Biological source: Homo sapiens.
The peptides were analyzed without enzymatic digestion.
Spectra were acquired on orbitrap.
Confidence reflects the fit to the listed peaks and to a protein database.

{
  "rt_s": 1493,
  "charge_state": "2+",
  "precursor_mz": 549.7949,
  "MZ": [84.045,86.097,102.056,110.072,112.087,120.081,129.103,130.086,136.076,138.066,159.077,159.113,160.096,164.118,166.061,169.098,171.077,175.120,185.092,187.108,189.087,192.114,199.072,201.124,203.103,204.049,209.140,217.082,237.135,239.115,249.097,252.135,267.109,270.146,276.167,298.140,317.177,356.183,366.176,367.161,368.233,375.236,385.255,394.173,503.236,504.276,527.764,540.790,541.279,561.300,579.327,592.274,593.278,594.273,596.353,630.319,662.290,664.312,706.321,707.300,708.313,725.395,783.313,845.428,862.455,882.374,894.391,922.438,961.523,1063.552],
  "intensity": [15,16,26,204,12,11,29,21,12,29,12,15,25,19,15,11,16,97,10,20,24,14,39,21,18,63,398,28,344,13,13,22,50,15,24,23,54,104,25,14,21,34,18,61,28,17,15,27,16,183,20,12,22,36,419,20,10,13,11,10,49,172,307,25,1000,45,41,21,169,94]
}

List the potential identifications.
  HVHEPNPLR	0.99

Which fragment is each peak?
- 175.120: y1
- 385.255: y3
- 596.353: y5
- 725.395: y6
- 862.455: y7
- 961.523: y8
- 237.135: b2
- 503.236: b4
- 368.233: y3-NH3
- 579.327: y5-NH3
- 845.428: y7-NH3
- 356.183: b3-H2O
- 209.140: a2
- 540.790: precursor-H2O²⁺
- 541.279: precursor-NH3²⁺
- 239.115: internal-HE-CO
- 249.097: internal-HE-H2O
- 267.109: internal-HE
- 366.176: internal-VHE
- 84.045: Imm-E-H2O
- 86.097: Imm-L/I
- 102.056: Imm-E
- 110.072: Imm-H
- 112.087: Imm-R-NH3

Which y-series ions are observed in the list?
y1, y3, y5, y6, y7 and y8.

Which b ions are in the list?
b2 and b4.

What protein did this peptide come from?
Eukaryotic translation initiation factor 2-alpha kinase 1 (EIF2AK1, Q9BQI3), residues 78 to 86.

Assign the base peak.
The peak at m/z 862.455 is the ion y7, which here means the last 7 residues (HEPNPLR), charge 1+.